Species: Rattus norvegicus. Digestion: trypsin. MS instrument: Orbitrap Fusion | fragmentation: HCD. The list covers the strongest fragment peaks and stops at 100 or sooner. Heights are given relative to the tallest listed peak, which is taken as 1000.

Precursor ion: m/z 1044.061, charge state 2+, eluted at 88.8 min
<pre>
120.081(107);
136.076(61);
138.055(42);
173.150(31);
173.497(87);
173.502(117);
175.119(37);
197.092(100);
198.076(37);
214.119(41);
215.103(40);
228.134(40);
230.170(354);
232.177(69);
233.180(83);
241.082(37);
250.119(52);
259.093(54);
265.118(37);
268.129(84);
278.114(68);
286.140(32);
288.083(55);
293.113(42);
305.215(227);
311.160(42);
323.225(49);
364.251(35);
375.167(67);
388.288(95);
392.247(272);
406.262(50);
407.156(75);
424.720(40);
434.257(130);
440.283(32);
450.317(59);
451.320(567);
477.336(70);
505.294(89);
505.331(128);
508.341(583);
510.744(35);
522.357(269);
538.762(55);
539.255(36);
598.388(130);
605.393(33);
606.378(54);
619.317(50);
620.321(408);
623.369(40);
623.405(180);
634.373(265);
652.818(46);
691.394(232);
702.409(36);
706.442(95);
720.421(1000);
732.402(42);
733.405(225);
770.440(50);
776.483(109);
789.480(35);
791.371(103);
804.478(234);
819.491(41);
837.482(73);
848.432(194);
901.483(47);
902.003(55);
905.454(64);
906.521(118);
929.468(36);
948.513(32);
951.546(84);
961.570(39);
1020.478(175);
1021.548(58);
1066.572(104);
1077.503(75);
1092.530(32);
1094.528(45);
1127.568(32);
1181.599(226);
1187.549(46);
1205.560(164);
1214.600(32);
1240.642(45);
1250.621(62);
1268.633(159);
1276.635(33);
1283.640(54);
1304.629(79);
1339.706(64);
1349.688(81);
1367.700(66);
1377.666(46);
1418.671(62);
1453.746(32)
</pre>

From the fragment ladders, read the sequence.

The uncharged mass of the precursor at m/z 1044.061 (2+) is 2086.107 Da.

Here is the y series, read from the C-terminus and starting from water plus a proton (19.018):
y1 451.320: +432.302 = K(+304.21)
y2 508.341: +57.021 = G
y3 623.369: +115.028 = D
y4 720.421: +97.052 = P
y5 819.491: +99.070 = V
y6 906.521: +87.030 = S
y7 1021.548: +115.027 = D
y9 1283.640: +262.092 = a gap that fits D + F, or M + M (order open)
y11 1453.746: +170.106 = a gap that fits A + V, or G + L/I (order open)
From the final y ion to the whole peptide (MH+): 633.37 = residues left unassigned

For the b series, read from the N-terminus and start from a proton (1.007):
b1 392.247: +391.240 = S with the terminal +304.21
b2 505.331: +113.084 = L/I
b3 634.373: +129.042 = E
b4 691.394: +57.021 = G
b5 804.478: +113.084 = L/I
b6 951.546: +147.068 = F
b7 1066.572: +115.026 = D
b8 1181.599: +115.027 = D
b9 1268.633: +87.034 = S
b10 1367.700: +99.067 = V

Answer: the peptide is (+304.21)-SLEGIFDDSVPDGK(+304.21), with calculated mass 2086.108 Da. Note that the steps do not separate L from I.

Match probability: 99%
Assigned peaks: 451.320 y1 | 508.341 y2 | 623.369 y3 | 720.421 y4 | 819.491 y5 | 906.521 y6 | 1021.548 y7 | 1283.640 y9 | 1453.746 y11 | 392.247 b1 | 505.331 b2 | 634.373 b3 | 691.394 b4 | 804.478 b5 | 951.546 b6 | 1066.572 b7 | 1181.599 b8 | 1268.633 b9 | 1367.700 b10 | 702.409 y4-H2O | 1250.621 b9-H2O | 1349.688 b10-H2O | 364.251 a1 | 477.336 a2 | 606.378 a3 | 776.483 a5 | 1240.642 a9 | 1339.706 a10 | 120.081 immonium F | 305.215 cleaved tag